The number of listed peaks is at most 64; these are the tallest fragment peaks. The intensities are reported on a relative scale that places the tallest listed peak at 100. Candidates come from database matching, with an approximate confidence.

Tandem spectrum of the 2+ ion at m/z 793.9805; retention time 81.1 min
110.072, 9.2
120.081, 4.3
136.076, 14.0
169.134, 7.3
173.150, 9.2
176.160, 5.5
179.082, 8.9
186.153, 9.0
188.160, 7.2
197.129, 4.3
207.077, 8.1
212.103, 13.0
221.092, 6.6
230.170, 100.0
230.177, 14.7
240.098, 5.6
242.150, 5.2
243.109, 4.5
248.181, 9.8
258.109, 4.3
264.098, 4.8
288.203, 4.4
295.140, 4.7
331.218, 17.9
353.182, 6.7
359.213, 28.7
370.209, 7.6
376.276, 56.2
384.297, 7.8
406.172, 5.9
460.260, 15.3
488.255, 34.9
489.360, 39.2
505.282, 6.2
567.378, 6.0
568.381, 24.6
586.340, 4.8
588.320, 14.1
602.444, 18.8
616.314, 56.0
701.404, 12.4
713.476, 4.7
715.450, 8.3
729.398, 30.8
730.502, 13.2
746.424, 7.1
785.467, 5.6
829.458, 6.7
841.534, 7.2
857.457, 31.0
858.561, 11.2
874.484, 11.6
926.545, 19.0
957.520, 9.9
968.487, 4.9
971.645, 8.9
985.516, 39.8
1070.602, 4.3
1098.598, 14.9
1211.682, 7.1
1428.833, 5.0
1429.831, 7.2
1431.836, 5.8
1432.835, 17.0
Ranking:
- (tmt)-EEQLQQILK(tmt), secure
Modified residues: a TMT 6/10/11-plex tag on the N-terminus and a TMT 6/10/11-plex tag on K9; Chemical formula: C65[13C]8H125N15[15N]2O21; Calculated monoisotopic mass: 1585.9445 Da; Mass error: +1.2 ppm; Matched intensity: 68%; From protein: CDK-activating kinase assembly factor MAT1 (MNAT1, P51948); Protein positions: 168-176
Fragment ions:
230.170,intact tag
240.098,internal EQ-H2O
242.150,internal QL
258.109,internal EQ
331.218,a1
359.213,b1
370.209,internal QLQ
376.276,y1
460.260,a2
488.255,b2
489.360,y2
588.320,a3
602.444,y3
616.314,b3
701.404,a4
713.476,y4-NH3
729.398,b4
730.502,y4
785.467,prec-NH3++
829.458,a5
841.534,y5-NH3
857.457,b5
858.561,y5
957.520,a6
968.487,b6-NH3
971.645,y6
985.516,b6
1070.602,a7
1098.598,b7
1211.682,b8

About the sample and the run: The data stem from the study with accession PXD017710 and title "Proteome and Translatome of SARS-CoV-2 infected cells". Sample: Homo sapiens. Proteolysis was carried out with trypsin. Recorded with HCD fragmentation (instrument: Q Exactive HF).